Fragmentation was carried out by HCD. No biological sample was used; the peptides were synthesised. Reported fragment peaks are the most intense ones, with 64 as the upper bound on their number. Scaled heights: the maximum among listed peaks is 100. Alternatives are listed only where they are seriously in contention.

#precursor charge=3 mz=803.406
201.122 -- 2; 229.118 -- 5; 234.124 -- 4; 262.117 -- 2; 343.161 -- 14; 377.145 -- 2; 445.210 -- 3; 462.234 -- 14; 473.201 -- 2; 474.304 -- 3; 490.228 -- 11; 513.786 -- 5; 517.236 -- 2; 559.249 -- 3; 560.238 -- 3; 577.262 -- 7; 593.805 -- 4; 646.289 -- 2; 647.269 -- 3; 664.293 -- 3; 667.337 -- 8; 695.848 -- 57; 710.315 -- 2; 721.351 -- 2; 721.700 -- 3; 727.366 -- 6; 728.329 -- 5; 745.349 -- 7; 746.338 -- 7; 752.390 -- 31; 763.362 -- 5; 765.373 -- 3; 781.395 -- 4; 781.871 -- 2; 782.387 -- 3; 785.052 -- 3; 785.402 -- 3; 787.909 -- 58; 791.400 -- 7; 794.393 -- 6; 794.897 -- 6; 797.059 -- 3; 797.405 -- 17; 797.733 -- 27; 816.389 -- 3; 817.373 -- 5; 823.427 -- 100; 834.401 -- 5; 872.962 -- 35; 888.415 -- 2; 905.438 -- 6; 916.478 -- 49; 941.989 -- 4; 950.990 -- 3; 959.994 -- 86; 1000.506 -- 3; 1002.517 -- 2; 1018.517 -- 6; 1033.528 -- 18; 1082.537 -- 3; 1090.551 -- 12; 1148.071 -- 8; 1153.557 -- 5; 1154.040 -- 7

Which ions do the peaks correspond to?
474.30 [y4] | 513.79 [y9²⁺] | 593.81 [y10²⁺] | 667.34 [y11²⁺] | 695.85 [y12²⁺] | 752.39 [y13²⁺] | 787.91 [y14²⁺] | 823.43 [y15²⁺] | 872.96 [y16²⁺] | 916.48 [y17²⁺] | 959.99 [y18²⁺] | 1033.53 [y19²⁺] | 1090.55 [y20²⁺] | 727.37 [y20³⁺] | 1148.07 [y21²⁺] | 229.12 [b2] | 343.16 [b3] | 490.23 [b4] | 577.26 [b5] | 664.29 [b6] | 763.36 [b7] | 834.40 [b8] | 905.44 [b9] | 1018.52 [b10] | 950.99 [y18-H2O²⁺] | 473.20 [b4-NH3] | 559.25 [b5-H2O] | 560.24 [b5-NH3] | 646.29 [b6-H2O] | 647.27 [b6-NH3] | 745.35 [b7-H2O] | 746.34 [b7-NH3] | 816.39 [b8-H2O] | 817.37 [b8-NH3] | 888.42 [b9-NH3] | 1000.51 [b10-H2O] | 201.12 [a2] | 462.23 [a4] | 797.41 [p-H2O³⁺] | 797.73 [p-NH3³⁺] | 234.12 [internal-NF-CO] | 262.12 [internal-NF] | 377.15 [internal-DNF]

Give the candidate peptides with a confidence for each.
  LDNFSSVAALGFC(+57.02)SPRPDLVSR (firm, 99%)